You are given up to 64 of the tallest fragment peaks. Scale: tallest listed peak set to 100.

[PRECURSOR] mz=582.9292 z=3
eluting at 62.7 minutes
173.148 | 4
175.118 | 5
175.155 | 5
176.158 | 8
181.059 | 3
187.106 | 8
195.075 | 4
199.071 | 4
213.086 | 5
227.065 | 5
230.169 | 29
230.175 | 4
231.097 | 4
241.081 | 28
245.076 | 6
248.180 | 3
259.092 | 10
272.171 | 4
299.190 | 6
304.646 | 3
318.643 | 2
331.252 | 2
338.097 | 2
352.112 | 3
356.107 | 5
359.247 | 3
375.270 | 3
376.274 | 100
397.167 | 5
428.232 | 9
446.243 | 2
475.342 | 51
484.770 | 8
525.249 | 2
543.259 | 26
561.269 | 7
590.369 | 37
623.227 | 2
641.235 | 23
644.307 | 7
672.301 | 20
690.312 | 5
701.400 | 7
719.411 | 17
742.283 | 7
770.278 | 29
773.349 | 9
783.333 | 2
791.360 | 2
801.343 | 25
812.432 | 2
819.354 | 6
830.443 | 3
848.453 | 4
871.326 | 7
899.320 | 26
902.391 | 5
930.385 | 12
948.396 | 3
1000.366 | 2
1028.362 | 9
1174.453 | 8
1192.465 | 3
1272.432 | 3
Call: [TMT6plex]-S[Phospho]EDEEEEDVK[TMT6plex]
Confidence in the match: confident, 99%
Mods: a TMT 6/10/11-plex tag on the N-terminus, phosphorylation on S1 and a TMT 6/10/11-plex tag on K10
Calculated mass: 1745.7650 Da
Mass error: +0.4 ppm
Bonds covered: 8 of 9
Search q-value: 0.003
Protein match: Nucleophosmin (NPM1, P06748)
Residues: 125-134
Termini: one end was not made by the enzyme
Order not shown by the fragments: E2-D3
Matched peaks:
376.274	y1
475.342	y2
590.369	y3
230.169	tag ion
770.278	b4
241.081	internal EE-H2O
543.259	b3-H3PO4
899.320	b5
801.343	b5-H3PO4
641.235	b3
672.301	b4-H3PO4
719.411	y4
930.385	b6-H3PO4
259.092	internal EE
428.232	b2-H3PO4
1028.362	b6
1174.453	b8-H3PO4
742.283	a4
871.326	a5
701.400	y4-H2O
245.076	internal ED
397.167	b1
227.065	internal ED-H2O
231.097	internal EE-CO
848.453	y5
359.247	y1-NH3
1272.432	b8
830.443	y5-H2O
1000.366	a6
623.227	b3-H2O

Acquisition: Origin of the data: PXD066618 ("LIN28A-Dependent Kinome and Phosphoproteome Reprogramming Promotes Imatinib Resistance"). Source species: Homo sapiens. The protease used was trypsin. The instrument in this experiment was Q Exactive Plus; ions were fragmented by HCD.